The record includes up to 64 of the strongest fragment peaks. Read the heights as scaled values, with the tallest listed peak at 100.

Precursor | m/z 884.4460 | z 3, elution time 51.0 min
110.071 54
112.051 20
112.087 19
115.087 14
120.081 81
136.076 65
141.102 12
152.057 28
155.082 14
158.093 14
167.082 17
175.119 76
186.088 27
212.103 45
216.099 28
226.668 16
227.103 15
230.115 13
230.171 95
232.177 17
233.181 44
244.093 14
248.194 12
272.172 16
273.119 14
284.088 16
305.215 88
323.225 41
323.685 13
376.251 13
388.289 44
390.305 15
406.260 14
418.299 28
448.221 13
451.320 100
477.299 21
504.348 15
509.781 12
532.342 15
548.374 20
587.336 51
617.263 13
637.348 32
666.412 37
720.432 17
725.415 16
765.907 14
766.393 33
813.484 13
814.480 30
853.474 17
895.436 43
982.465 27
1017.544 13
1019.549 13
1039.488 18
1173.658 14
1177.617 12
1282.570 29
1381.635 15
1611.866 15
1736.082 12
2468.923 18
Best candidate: (tmtpro)-SSSAEESGQDVLENTFSQK(tmtpro)
Posterior probability: 0.99
PTMs: a TMTpro tag on the N-terminus and a TMTpro tag on K19
Chemical formula: C99[13C]14H181N25[15N]4O43
Theoretical neutral mass: 2650.3219 Da
Error: -2.2 ppm
Bonds covered: 10 of 18
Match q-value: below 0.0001
Source protein: Golgin subfamily B member 1 (GOLGB1, Q14789)
Residues: 537-555
Observed mass: 2650.316 Da
Ions assigned:
110.071 54 unassigned
112.051 20 unassigned
112.087 19 unassigned
115.087 14 unassigned
120.081 81 imm. F
136.076 65 unassigned
141.102 12 unassigned
152.057 28 unassigned
155.082 14 unassigned
158.093 14 unassigned
167.082 17 unassigned
175.119 76 unassigned
186.088 27 unassigned
212.103 45 unassigned
216.099 28 unassigned
226.668 16 unassigned
227.103 15 unassigned
230.115 13 unassigned
230.171 95 unassigned
232.177 17 unassigned
233.181 44 unassigned
244.093 14 unassigned
248.194 12 unassigned
272.172 16 unassigned
273.119 14 int(SGQ)
284.088 16 unassigned
305.215 88 whole tag
323.225 41 unassigned
323.685 13 unassigned
376.251 13 unassigned
388.289 44 unassigned
390.305 15 unassigned
406.260 14 unassigned
418.299 28 unassigned
448.221 13 unassigned
451.320 100 y(1)
477.299 21 unassigned
504.348 15 unassigned
509.781 12 unassigned
532.342 15 unassigned
548.374 20 unassigned
587.336 51 unassigned
617.263 13 unassigned
637.348 32 b(4)
666.412 37 y(3)
720.432 17 unassigned
725.415 16 unassigned
765.907 14 unassigned
766.393 33 b(5)
813.484 13 y(4)
814.480 30 unassigned
853.474 17 unassigned
895.436 43 b(6)
982.465 27 b(7)
1017.544 13 unassigned
1019.549 13 unassigned
1039.488 18 b(8)
1173.658 14 unassigned
1177.617 12 unassigned
1282.570 29 b(10)
1381.635 15 b(11)
1611.866 15 unassigned
1736.082 12 unassigned
2468.923 18 unassigned

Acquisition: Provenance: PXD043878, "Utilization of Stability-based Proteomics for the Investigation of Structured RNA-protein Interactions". The material is from Homo sapiens. Proteins were proteolysed with trypsin. Spectra from Orbitrap Exploris 480, fragmentation method HCD.